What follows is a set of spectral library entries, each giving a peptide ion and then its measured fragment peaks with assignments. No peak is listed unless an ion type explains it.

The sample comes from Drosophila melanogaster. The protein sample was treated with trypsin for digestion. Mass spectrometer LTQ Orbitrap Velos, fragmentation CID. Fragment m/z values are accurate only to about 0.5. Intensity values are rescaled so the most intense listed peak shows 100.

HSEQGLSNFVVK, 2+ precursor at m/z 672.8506
482.1|33.89 [b4]
500.8|77.46 [b9++]
604.2|57.01 [y11++]
693.4|30.80 [y6]
846.3|35.75 [y8-NH3]
853.3|43.43 [b8]
854.4|28.96 [b8 13C]
863.4|65.06 [y8]
864.5|35.71 [y8 13C]
974.5|38.20 [y9-NH3]
991.5|50.10 [y9]
1000.3|41.92 [b9]
1081.3|38.93 [b10-H2O]
1082.4|40.85 [b10-NH3]
1099.4|79.28 [b10]
1100.4|40.95 [b10 13C]
1120.6|100.00 [y10]
1121.6|39.74 [y10 13C]
1198.4|40.38 [b11]
1199.5|33.33 [b11 13C]
1207.6|80.01 [y11]
1208.6|44.97 [y11 13C]
Probability correct: 0.99